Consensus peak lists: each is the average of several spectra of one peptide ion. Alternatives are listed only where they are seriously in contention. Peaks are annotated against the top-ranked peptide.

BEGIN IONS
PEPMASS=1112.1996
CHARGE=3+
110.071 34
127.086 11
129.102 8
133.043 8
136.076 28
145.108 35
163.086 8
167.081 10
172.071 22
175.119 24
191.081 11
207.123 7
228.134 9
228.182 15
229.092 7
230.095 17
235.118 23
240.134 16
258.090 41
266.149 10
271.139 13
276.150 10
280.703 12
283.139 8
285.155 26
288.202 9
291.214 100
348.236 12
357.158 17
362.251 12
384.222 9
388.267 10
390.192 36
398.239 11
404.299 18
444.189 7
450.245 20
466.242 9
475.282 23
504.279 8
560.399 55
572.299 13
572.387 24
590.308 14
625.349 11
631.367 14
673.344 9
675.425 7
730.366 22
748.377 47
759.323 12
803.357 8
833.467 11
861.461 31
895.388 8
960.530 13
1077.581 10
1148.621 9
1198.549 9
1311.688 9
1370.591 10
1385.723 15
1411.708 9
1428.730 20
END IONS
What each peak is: 291.214 y1+, 560.399 y3+, 280.703 y3++, 675.425 y4+, 1077.581 y7+, 1148.621 y8+, 1311.688 y9+, 276.150 b1+, 390.192 b2+, 590.308 b4+, 748.377 b6+, 861.461 b7+, 960.530 b8+, 572.299 b4-H2O+, 673.344 b5-H2O+, 730.366 b6-H2O+, 475.282 a3+, 833.467 a7+, 228.134 internal-NI, 230.095 internal-PC[Carbamidomethyl]-CO, 258.090 internal-PC[Carbamidomethyl], 357.158 internal-VPC[Carbamidomethyl], 444.189 internal-PC[Carbamidomethyl]VS, 133.043 Imm-C(cam), 136.076 Imm-Y, 145.108 whole tag
Best match: [iTRAQ4plex]-MNISTGIVPC[Carbamidomethyl]VSSDSTDDYAC[Carbamidomethyl]LEDIRK[iTRAQ4plex] [90%]
Matched intensity: 54%
Backbone bonds with an ion: 12 of 26
Order not fixed by the main ion series: I3-S4, T5-G6, P9-D18, C21-E23, I25-R26

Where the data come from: The biological source of the sample is Plasmodium falciparum. For these spectra the fragmentation method was HCD.